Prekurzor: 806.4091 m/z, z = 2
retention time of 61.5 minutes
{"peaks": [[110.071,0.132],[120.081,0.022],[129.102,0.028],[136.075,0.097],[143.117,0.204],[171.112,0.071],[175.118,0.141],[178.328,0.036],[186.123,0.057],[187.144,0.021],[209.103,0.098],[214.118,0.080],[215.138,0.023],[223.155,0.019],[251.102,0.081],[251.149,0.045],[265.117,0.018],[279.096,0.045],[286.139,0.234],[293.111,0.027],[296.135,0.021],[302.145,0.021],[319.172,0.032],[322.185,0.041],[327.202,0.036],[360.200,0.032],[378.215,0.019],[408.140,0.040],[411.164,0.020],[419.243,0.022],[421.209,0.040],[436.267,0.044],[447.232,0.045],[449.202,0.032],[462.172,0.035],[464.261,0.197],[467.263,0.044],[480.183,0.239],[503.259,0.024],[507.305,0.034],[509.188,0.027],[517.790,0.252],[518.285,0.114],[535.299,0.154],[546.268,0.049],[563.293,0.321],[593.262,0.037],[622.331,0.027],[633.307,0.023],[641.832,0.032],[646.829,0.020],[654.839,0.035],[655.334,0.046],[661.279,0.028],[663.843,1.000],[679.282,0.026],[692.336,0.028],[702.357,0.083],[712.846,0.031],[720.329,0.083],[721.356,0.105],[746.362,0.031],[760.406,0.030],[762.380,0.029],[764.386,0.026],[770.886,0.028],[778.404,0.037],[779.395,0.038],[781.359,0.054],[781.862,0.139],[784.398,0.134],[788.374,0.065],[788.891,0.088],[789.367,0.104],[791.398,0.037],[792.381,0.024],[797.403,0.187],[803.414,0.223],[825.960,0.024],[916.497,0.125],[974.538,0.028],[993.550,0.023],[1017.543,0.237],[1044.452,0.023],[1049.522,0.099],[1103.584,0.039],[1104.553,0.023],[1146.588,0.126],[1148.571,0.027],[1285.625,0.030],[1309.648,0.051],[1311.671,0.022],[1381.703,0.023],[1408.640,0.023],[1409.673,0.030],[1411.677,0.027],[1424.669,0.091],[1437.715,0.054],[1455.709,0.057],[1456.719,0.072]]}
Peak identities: y1 (175.118) | y3 (319.172) | y5 (563.293) | y8(2+) (467.263) | y9(2+) (517.790) | y11(2+) (663.843) | y12(2+) (721.356) | y13(2+) (770.886) | b2 (171.112) | b3 (286.139) | b4 (449.202) | b7 (792.381) | b9 (1049.522) | b10 (1146.588) | b13 (1437.715) | y3-NH3 (302.145) | y5-NH3 (546.268) | y7-NH3 (803.414) | y8-NH3 (916.497) | y9-NH3 (1017.543) | y11-NH3 (1309.648) | y11-H2O(2+) (654.839) | y11-NH3(2+) (655.334) | y12-NH3 (1424.669) | y12-NH3(2+) (712.846) | y13-NH3(2+) (762.380) | b6-H2O (661.279) | a2 (143.117) | a4 (421.209) | a7 (764.386) | precursor-H2O(2+) (797.403) | internal-TL-CO (187.144) | internal-TL (215.138) | internal-DY-CO (251.102) | internal-YE-CO (265.117) | internal-DY (279.096) | internal-YE (293.111) | internal-DYE (408.140) | internal-DYET (509.188) | imm F (120.081) | imm Y (136.075)
Proposed peptide: AVDYETLTRPFSGR
Assignment confidence: confident, 99%
Formula: C71H110N20O23; Calculated monoisotopic mass: 1610.8053 Da; Mass error: -1.0 ppm; Backbone bonds with an ion: 11 of 13; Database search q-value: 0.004; Neutral mass: 1610.804 Da; Peptide ends: one end was not made by the enzyme

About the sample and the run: The sample was prepared from Homo sapiens. Experimental condition: strain: HEK293T; material: cells; treatment: bait: NME4. Digestion of the proteins employed trypsin. The instrument was Q Exactive HF, and the fragmentation method was HCD.